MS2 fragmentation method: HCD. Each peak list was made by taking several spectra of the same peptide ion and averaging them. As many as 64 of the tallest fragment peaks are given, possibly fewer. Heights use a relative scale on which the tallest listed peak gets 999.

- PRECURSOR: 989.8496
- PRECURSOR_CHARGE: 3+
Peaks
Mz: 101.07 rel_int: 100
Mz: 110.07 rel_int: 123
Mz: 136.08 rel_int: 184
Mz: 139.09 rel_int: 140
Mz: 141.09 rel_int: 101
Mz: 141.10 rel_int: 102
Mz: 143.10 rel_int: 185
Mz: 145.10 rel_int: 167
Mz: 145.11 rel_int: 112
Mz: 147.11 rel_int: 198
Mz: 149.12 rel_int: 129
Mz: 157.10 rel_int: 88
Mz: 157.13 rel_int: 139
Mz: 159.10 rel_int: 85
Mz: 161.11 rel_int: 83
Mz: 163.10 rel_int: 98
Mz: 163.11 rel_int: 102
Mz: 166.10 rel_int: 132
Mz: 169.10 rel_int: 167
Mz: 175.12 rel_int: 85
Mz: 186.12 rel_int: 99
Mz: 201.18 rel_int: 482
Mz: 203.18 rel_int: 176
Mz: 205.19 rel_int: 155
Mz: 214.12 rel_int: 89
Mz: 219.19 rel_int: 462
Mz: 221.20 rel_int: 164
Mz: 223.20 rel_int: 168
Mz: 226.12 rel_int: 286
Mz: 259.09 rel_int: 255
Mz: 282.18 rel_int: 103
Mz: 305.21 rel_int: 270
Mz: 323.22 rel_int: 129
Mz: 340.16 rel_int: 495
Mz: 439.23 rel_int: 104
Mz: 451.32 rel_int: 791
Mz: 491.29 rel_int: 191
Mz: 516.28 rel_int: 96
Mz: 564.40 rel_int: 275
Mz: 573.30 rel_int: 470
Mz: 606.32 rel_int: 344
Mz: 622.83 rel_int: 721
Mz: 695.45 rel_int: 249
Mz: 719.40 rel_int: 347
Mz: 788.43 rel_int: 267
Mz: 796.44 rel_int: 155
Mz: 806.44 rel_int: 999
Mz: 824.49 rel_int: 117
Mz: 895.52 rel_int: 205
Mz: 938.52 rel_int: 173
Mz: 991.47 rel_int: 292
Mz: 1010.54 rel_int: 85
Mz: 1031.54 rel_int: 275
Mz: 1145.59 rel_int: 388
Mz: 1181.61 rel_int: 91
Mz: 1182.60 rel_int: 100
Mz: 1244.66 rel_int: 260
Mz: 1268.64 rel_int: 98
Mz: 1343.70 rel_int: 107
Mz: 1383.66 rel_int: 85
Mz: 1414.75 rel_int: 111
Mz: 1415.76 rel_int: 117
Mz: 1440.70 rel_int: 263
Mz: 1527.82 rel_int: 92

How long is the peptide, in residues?
22 residues.

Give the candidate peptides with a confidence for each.
[iTRAQ8plex]-WDLSPQNVVAIGDSGNDAEMLK[iTRAQ8plex]
Confidence: 0.99

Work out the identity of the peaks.
451.32 [y_1]; 564.40 [y_2]; 695.45 [y_3]; 824.49 [y_4]; 895.52 [y_5]; 1010.54 [y_6]; 1181.61 [y_8]; 1268.64 [y_9]; 1383.66 [y_10]; 1440.70 [y_11]; 491.29 [b_1]; 606.32 [b_2]; 719.40 [b_3]; 806.44 [b_4]; 1031.54 [b_6]; 1145.59 [b_7]; 1244.66 [b_8]; 1343.70 [b_9]; 1414.75 [b_10]; 1527.82 [b_11]; 788.43 [b_4-H2O]; 186.12 [internal-NV-CO]; 214.12 [internal-NV]; 226.12 [internal-PQ]; 340.16 [internal-PQN]; 439.23 [internal-PQNV]; 101.07 [Q immonium]; 305.21 [intact tag]; 1182.60 [y_8 M+1]; 1415.76 [b_10 M+1]

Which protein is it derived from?
Sugar phosphatase YbiV (ybiV, P75792), residues 203 to 224.

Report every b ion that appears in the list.
b1, b2, b3, b4, b6, b7, b8, b9, b10 and b11.

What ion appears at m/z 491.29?
m/z 491.29 is assigned as b_1, that is, the first residue (W), charge 1+.